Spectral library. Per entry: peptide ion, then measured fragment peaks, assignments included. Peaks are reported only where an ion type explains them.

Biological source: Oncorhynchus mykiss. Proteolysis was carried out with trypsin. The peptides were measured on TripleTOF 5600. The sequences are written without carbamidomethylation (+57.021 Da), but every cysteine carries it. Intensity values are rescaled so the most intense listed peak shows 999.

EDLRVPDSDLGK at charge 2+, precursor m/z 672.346
<pre>
204.133   131 [y(2)]
340.156   131 [b(3)-H2O]
514.259   262 [b(4)]
550.299   262 [y(10)²⁺]
613.330   196 [b(5)]
731.354   262 [y(7)]
825.400   196 [b(7)]
969.504   176 [y(9)-NH3]
1009.452   134 [b(9)-H2O]
1027.479   999 [b(9)]
</pre>
Chance of being right: 99%

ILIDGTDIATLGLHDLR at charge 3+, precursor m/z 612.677
<pre>
215.140   99 [TL internal]
227.177   280 [b(2)]
274.105   87 [DGT internal]
288.203   470 [y(2)]
540.289   284 [y(4)]
653.373   103 [y(5)]
691.381   155 [y(13)²⁺]
693.365   433 [y(6)-NH3]
710.396   613 [y(6)]
805.434   400 [y(15)²⁺]
823.487   295 [y(7)]
861.979   155 [y(16)²⁺]
924.540   503 [y(8)]
995.555   999 [y(9)]
1108.666   96 [y(10)]
1223.664   119 [y(11)]
1381.760   69 [y(13)]
1496.765   85 [y(14)]
</pre>
Chance of being right: 99%